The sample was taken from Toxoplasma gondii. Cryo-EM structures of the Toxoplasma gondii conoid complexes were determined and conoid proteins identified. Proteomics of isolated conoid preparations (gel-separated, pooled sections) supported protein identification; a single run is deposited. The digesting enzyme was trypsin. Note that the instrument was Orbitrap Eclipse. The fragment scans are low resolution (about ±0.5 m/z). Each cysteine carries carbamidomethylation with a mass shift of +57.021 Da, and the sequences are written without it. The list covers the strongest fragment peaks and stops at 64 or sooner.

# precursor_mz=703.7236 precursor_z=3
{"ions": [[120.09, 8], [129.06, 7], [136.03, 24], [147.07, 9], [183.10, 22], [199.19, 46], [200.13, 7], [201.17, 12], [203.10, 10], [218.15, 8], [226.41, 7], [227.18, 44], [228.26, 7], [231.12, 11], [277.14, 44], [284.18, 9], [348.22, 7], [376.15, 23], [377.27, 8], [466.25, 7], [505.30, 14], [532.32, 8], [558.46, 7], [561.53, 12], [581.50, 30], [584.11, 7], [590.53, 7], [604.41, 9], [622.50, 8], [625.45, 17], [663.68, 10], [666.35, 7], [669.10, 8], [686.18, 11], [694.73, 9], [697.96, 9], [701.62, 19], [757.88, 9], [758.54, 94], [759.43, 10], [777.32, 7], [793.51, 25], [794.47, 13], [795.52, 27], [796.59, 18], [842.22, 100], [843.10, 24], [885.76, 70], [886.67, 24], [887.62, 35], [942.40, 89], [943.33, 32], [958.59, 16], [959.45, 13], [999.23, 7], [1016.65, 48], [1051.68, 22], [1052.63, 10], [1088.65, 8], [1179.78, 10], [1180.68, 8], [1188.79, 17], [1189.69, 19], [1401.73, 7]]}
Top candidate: LLLSPALSASGRPAVAEEEAK
ID confidence: 0.99
Calculated mass: 2108.1477 Da
Precursor mass error: +0.6 ppm
Taxon: Toxoplasma gondii
Measured neutral mass: 2108.149 Da
Peak annotations: y17^2 at 842.22 | y19^2 at 942.40 | y18^2 at 885.76 | a2 at 199.19 | b2 at 227.18 | b8 at 795.52 | y16^2 at 793.51 | y14^2 at 701.62 | b8 13C at 796.59 | y2-NH3 at 201.17 | p-H2O^3 at 697.96 | y1 at 147.07 | y15^2 at 757.88 | y2 at 218.15 | y20^3 at 666.35 | y1-H2O at 129.06 | b12^2 at 584.11 | y14 at 1401.73